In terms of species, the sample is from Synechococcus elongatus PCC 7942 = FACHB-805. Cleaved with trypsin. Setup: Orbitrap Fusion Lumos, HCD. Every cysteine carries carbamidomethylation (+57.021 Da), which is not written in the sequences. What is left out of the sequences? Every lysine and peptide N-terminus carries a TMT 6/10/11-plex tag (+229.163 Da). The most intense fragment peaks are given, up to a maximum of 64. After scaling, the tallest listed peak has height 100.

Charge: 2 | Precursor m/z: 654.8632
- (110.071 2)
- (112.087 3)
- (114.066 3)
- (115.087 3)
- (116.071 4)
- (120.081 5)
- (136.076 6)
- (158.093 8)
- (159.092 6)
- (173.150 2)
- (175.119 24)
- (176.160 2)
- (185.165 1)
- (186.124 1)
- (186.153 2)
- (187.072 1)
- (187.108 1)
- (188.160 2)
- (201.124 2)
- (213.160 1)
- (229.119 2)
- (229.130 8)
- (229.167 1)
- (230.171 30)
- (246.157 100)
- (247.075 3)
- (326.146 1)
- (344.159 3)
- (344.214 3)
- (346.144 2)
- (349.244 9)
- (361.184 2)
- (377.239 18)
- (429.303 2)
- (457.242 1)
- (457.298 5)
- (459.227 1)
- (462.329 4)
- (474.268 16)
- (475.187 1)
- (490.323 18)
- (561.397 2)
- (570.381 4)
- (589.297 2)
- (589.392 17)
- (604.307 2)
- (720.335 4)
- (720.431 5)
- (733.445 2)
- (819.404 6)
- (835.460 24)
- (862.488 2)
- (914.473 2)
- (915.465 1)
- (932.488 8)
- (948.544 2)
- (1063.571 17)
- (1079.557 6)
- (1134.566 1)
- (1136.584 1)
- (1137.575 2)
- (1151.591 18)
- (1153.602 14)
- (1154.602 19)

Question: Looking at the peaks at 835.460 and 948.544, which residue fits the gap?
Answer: Delta = 113.084; match: leucine or isoleucine (L/I) (residue mass 113.084).

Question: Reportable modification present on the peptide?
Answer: Modifications to report: none.

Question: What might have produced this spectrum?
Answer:
1. FLVMDLDAR (firm, 99%)

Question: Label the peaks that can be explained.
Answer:
- imm(R-NH3), 112.087
- imm(F), 120.081
- y(1)-NH3, 158.093
- y(1), 175.119
- internal-LV-CO, 185.165
- internal-DA, 187.072
- internal-DL-CO, 201.124
- internal-LV, 213.160
- internal-DL, 229.119
- y(2)-NH3, 229.130
- tag ion, 230.171
- y(2), 246.157
- internal-MD, 247.075
- y(3)-NH3, 344.159
- internal-VMD, 346.144
- a(1), 349.244
- y(3), 361.184
- b(1), 377.239
- y(4)-NH3, 457.242
- internal-LVMD, 459.227
- a(2), 462.329
- y(4), 474.268
- internal-MDLD, 475.187
- b(2), 490.323
- a(3), 561.397
- y(5), 589.297
- b(3), 589.392
- y(6), 720.335
- b(4), 720.431
- y(7), 819.404
- b(5), 835.460
- y(8)-H2O, 914.473
- y(8)-NH3, 915.465
- y(8), 932.488
- b(6), 948.544
- b(7), 1063.571

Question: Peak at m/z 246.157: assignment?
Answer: m/z: 246.157 | Ion: y(2) | Description: the last 2 residues (AR), charge 1+